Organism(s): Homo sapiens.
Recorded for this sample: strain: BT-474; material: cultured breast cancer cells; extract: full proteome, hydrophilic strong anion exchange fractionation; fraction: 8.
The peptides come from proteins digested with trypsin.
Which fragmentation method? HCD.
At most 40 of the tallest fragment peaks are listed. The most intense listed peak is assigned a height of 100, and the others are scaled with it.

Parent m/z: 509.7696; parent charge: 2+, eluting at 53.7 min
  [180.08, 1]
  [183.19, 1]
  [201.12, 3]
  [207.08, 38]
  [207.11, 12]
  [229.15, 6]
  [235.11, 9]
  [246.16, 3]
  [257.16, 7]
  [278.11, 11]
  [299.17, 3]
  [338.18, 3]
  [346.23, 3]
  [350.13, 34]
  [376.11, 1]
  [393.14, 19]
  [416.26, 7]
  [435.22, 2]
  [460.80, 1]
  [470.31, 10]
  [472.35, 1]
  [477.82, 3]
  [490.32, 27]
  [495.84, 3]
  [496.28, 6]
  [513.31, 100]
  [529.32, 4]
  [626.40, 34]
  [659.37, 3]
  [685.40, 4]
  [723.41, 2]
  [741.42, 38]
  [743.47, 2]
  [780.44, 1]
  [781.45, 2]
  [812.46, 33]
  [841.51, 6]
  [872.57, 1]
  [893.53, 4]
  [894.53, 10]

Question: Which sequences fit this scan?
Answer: [Carbamyl]-YADLPGIAR (confidence 99%)

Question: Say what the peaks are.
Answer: {"b1": 207.08, "y2": 246.16, "y5++": 257.16, "b2": 278.11, "b3": 393.14, "y4": 416.26, "y5": 513.31, "y6": 626.40, "y7-H2O": 723.41, "y7": 741.42, "y8": 812.46}